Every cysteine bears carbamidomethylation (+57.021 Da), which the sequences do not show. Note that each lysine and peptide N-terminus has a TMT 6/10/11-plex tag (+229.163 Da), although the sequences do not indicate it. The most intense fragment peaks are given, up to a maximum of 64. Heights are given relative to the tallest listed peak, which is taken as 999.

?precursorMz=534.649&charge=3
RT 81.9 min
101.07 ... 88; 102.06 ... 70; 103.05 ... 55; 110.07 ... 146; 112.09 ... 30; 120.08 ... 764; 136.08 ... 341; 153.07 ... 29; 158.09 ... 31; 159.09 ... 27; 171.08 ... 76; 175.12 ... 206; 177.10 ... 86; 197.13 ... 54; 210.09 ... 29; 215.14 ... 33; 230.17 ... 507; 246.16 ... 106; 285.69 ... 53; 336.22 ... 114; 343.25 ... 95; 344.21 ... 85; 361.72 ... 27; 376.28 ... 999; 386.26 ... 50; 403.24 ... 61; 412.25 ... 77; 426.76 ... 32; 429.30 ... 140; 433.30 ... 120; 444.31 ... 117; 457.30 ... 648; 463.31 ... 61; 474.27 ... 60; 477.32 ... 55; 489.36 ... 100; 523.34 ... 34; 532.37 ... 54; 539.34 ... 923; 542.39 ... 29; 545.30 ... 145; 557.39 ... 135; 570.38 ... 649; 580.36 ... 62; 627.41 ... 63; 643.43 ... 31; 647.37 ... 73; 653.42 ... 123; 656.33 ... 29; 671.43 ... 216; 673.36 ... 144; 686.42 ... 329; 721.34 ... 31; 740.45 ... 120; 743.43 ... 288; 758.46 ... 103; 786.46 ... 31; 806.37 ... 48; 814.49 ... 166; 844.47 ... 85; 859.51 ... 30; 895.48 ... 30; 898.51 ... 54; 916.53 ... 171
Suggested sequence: GGILTSTGFYK, 99%
Theoretical neutral mass: 1600.9230 Da
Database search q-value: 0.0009
From protein: AT-rich interactive domain-containing protein 2 (Arid2, E9Q7E2)
Location: 559-569
Protein's organism: Mus musculus
Measured neutral mass: 1600.925 Da
Assigned peaks: immonium F = 120.08, immonium Y = 136.08, internal LT-H2O = 197.13, internal LT = 215.14, cleaved tag = 230.17, b2 = 344.21, y1 = 376.28, a3 = 429.30, b3 = 457.30, y2 = 539.34, a4 = 542.39, b4 = 570.38, a5 = 643.43, b5-H2O = 653.42, b5 = 671.43, b6-H2O = 740.45, y4 = 743.43, b6 = 758.46, y5 = 844.47, b7 = 859.51, b8-H2O = 898.51, b8 = 916.53

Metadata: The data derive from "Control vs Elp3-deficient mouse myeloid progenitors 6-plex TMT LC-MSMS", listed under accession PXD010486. Organism of origin: Mus musculus. Sample details: material: bone marrow myeloid progenitor cells (Lineage- Sca1- Kit+); genotypes mixed: control (Elp3 floxed) and Elp3-deficient (Elp3 floxed vav-iCre), 3 each. Protease: trypsin. Which instrument? Q Exactive.